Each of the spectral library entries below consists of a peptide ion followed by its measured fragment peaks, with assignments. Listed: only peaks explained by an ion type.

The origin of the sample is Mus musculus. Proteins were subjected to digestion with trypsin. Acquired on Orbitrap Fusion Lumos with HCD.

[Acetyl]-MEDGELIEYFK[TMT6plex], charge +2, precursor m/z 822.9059
BEGIN PEAKS
815.450 1.00 "y4"
376.276 0.94 "y1"
302.098 0.90 "int. EDG"
523.344 0.87 "y2"
686.408 0.71 "y3"
475.149 0.68 "b4"
245.077 0.52 "int. ED"
230.170 0.51 "whole tag"
928.534 0.44 "y5"
418.128 0.42 "b3"
174.058 0.41 "b1"
431.141 0.37 "int. EDGE"
284.088 0.34 "int. EDG-H2O"
604.192 0.34 "b5"
187.071 0.33 "int. GE"
227.066 0.29 "int. ED-H2O"
146.063 0.22 "a1"
1041.618 0.14 "y6"
797.440 0.14 "y4-H2O"
243.134 0.12 "int. EL"
120.081 0.11 "immonium F"
300.156 0.09 "int. GEL"
199.181 0.08 "int. LI-CO"
586.182 0.08 "b5-H2O"
173.056 0.07 "int. DG"
136.076 0.06 "immonium Y"
415.182 0.05 "int. DGEL"
457.139 0.05 "b4-H2O"
215.139 0.05 "int. EL-CO"
217.082 0.04 "int. ED-CO"
717.276 0.04 "b6"
227.176 0.04 "int. LI"
576.198 0.03 "a5"
END PEAKS
Reliability: very high

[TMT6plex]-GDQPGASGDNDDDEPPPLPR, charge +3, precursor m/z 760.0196
BEGIN PEAKS
676.414 1.00 "y6"
530.277 0.67 "b3"
402.218 0.45 "b2"
579.361 0.39 "y5"
482.308 0.34 "y4"
755.388 0.31 "b6"
684.351 0.28 "b5"
290.184 0.22 "y5^2"
727.393 0.22 "a6"
272.171 0.21 "y2"
230.170 0.15 "whole tag"
502.282 0.14 "a3"
338.710 0.11 "y6^2"
1014.469 0.11 "b9"
920.483 0.10 "y8"
842.420 0.10 "b7"
787.446 0.09 "y7-H2O"
805.456 0.09 "y7"
175.119 0.08 "y1"
405.249 0.08 "int. PPPL"
1036.512 0.08 "y9 isotope"
1473.586 0.07 "b13"
255.145 0.07 "y2-NH3"
1035.509 0.07 "y9"
562.335 0.06 "y5-NH3"
659.388 0.05 "y6-NH3"
899.441 0.05 "b8"
230.077 0.05 "int. DN"
308.197 0.05 "int. PPL"
195.113 0.05 "int. PP"
814.425 0.04 "a7"
824.409 0.04 "b7-H2O"
155.081 0.04 "int. PG"
216.098 0.04 "int. GAS"
1264.576 0.03 "y11"
END PEAKS
Reliability: very high